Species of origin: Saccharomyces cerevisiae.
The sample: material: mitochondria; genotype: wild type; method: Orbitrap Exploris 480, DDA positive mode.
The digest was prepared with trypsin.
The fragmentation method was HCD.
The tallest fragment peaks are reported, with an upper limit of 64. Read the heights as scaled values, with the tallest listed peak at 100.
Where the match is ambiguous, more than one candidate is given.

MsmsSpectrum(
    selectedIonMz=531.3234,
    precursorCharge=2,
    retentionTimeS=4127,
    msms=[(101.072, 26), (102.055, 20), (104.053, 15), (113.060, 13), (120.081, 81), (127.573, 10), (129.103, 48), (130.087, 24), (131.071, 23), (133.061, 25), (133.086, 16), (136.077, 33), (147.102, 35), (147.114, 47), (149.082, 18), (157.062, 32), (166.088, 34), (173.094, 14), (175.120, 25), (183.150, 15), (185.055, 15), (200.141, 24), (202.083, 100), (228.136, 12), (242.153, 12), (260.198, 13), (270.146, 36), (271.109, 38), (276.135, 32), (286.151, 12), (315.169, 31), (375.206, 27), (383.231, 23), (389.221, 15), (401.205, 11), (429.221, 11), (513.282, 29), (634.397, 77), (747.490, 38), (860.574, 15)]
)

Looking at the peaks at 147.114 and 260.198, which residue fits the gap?
Peak-to-peak difference 113.084; matches leucine or isoleucine (L/I), residue mass 113.084.

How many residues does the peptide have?
The peptide has 9 residues.

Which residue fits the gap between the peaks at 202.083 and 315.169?
They sit 113.086 apart, and that matches leucine or isoleucine (L/I) (residue mass 113.084).

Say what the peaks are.
mz,ion
101.072,immonium Q
120.081,immonium F
129.103,y1-H2O
130.087,y1-NH3
147.114,y1
185.055,b2-NH3
202.083,b2
260.198,y2
315.169,b3
375.206,internal FQV
389.221,internal LFQ
634.397,y5
747.490,y6
860.574,y7

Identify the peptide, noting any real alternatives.
SNLLFQVLK
Certainty: 99%
Other contenders: none close

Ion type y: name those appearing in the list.
y1, y2, y5, y6 and y7.

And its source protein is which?
Nicotinamide mononucleotide adenylyltransferase (POF1, P25576), residues 11 to 19.

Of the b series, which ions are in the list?
b2 and b3.

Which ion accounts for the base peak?
You are looking at b2 at m/z 202.083, which corresponds to the first 2 residues (SN), charge 1+.